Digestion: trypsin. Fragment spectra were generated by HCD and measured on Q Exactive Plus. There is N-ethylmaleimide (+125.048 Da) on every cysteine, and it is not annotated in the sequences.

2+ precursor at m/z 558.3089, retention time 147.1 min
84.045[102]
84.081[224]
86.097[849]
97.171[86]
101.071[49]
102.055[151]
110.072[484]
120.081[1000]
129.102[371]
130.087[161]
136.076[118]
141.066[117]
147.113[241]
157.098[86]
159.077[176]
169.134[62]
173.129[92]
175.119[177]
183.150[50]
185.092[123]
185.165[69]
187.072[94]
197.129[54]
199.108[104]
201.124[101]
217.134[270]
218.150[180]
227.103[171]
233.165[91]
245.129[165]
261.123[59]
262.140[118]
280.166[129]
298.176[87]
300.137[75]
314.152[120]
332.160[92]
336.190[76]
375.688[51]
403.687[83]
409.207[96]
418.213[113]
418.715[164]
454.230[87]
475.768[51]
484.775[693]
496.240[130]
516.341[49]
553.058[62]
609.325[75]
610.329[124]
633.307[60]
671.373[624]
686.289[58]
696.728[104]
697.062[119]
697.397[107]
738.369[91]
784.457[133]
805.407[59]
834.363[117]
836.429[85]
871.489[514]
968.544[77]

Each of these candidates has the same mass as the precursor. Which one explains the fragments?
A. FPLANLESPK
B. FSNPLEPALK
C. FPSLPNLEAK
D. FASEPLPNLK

C, that is, FPSLPNLEAK. b and y ions matched to peaks: 5 for A, 3 for B, 10 for C and 3 for D.

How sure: 99%
Peak labels:
120.081: imm(F)
86.097: imm(L/I)
484.775: y9²⁺
671.373: y6
871.489: y8
129.102: y1-H2O
217.134: a2
147.113: y1
84.081: imm(K-NH3)
218.150: y2
245.129: b2
130.087: y1-NH3
102.055: imm(E)
784.457: y7
280.166: PSL-H2O internal
185.092: PS internal
314.152: b3-H2O
84.045: imm(E-H2O)
201.124: y2-NH3
332.160: b3
298.176: PSL internal
454.230: PNLE internal
157.098: PS-CO internal
968.544: y9
336.190: y6²⁺
475.768: y9-H2O²⁺